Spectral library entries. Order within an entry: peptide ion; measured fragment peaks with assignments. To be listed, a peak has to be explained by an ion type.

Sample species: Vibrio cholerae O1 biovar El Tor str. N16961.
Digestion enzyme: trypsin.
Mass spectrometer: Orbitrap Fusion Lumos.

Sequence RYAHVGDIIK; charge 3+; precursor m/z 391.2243
<pre>
110.0716 ... 22 [imm. H]
129.1026 ... 19 [y1-H2O]
130.0866 ... 23 [y1-NH3]
136.0760 ... 2 [imm. Y]
147.1131 ... 20 [y1]
242.1865 ... 1 [y2-H2O]
260.1972 ... 9 [y2]
264.6378 ... 20 [b4 2+]
272.1246 ... 9 [int. VGD]
286.1404 ... 8 [int. GDI]
292.1759 ... 1 [a2]
314.1723 ... 6 [b5 2+]
320.1717 ... 3 [b2]
342.6827 ... 7 [b6 2+]
363.2145 ... 11 [a3]
373.2805 ... 3 [y3]
385.2086 ... 3 [int. VGDI]
399.2261 ... 1 [int. GDII]
400.1963 ... 100 [b7 2+]
456.7390 ... 4 [b8 2+]
500.2737 ... 7 [a4]
511.2430 ... 2 [b4-NH3]
528.2684 ... 40 [b4]
545.3303 ... 12 [y5]
599.3441 ... 1 [a5]
627.3364 ... 2 [b5]
644.3998 ... 5 [y6]
782.3562 ... 2 [b7-NH3]
799.3854 ... 30 [b7]
912.4686 ... 4 [b8]
</pre>
Confidence in the match: 99%

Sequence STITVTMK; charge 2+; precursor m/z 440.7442
<pre>
129.1025 ... 60 [y1-H2O]
130.0865 ... 39 [y1-NH3]
147.1130 ... 67 [y1]
161.0923 ... 46 [a2]
171.0763 ... 11 [b2-H2O]
189.0868 ... 38 [b2]
278.1534 ... 26 [y2]
284.1627 ... 22 [b3-H2O]
302.1726 ... 11 [b3]
379.2013 ... 48 [y3]
385.2062 ... 14 [b4-H2O]
478.2696 ... 24 [y4]
579.3176 ... 100 [y5]
692.4019 ... 80 [y6]
</pre>
Confidence in the match: 99%